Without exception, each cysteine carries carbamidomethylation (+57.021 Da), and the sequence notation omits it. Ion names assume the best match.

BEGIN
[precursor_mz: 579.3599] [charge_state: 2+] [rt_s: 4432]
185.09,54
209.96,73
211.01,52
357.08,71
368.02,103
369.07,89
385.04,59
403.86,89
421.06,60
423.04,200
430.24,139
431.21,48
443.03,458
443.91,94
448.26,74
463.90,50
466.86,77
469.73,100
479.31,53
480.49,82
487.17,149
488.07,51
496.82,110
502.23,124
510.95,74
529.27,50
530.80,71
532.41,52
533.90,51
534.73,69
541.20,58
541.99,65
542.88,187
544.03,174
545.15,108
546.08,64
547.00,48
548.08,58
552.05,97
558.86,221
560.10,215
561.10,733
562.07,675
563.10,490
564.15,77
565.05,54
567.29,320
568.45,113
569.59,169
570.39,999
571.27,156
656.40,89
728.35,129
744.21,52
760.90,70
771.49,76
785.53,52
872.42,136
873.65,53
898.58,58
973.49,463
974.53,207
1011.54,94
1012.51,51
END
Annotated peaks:
b2: 185.09
y4: 430.24
y4 iso1: 431.21
y9 2+: 487.17
b5: 502.23
precursor-H2O 2+: 570.39
y6: 656.40
b7: 728.35
y7: 771.49
b8: 785.53
y8: 872.42
b9: 898.58
y9: 973.49
y9 iso1: 974.53
b10: 1011.54
b10 iso1: 1012.51
Candidates, best first:
1) AITTDILGLIK, very strong
Mods: none
Bonds covered: 8 of 10
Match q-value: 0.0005
Measured neutral mass: 1156.705 Da
Stretches of unproven order: A1-I2

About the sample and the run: Digestion was done with trypsin. Precursors were fragmented using CID. Fragment tolerance: 0.5 m/z.